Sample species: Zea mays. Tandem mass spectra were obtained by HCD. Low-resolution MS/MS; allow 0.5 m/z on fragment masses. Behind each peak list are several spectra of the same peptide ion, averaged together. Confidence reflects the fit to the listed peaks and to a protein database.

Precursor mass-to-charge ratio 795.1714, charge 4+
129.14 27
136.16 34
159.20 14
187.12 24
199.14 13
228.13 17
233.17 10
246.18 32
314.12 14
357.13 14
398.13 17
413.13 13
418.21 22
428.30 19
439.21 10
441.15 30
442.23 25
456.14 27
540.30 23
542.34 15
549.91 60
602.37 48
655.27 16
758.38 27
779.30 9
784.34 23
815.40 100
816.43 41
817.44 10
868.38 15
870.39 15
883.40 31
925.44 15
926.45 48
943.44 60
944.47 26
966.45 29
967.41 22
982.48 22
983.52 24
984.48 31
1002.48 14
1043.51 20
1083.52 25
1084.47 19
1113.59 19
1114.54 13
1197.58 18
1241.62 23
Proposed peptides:
* LTDKDPNVTVNPDEVVSLGAAVQGGVLAGDVK: good
Modified residues: none; Elemental formula: C137H229N37O49; Monoisotopic mass: 3176.6565 Da; Matched intensity: 62%; Residues whose order the peaks leave open: L1-N7, N11-L18, G19-A20, A21-V22, G25-V26, L27-A28, G29-D30, V31-K32
Interpreted peaks: y1-H2O at 129.14, a2 at 187.12, y2-H2O at 228.13, y2 at 246.18, y4 at 418.21, b4-NH3 at 441.15, b10^2+ at 542.34, y6 at 602.37, y8 at 758.38, b7 at 784.34, y9 at 815.40, y9 13C at 816.43, b8 at 883.40, y10-H2O at 925.44, y10-NH3 at 926.45, y10 at 943.44, y10 13C at 944.47, b9-H2O at 966.45, b9 at 984.48, b10 at 1083.52, b10 13C at 1084.47, y12 at 1113.59, y12 13C at 1114.54, b11 or y25^2+ at 1197.58, y14 at 1241.62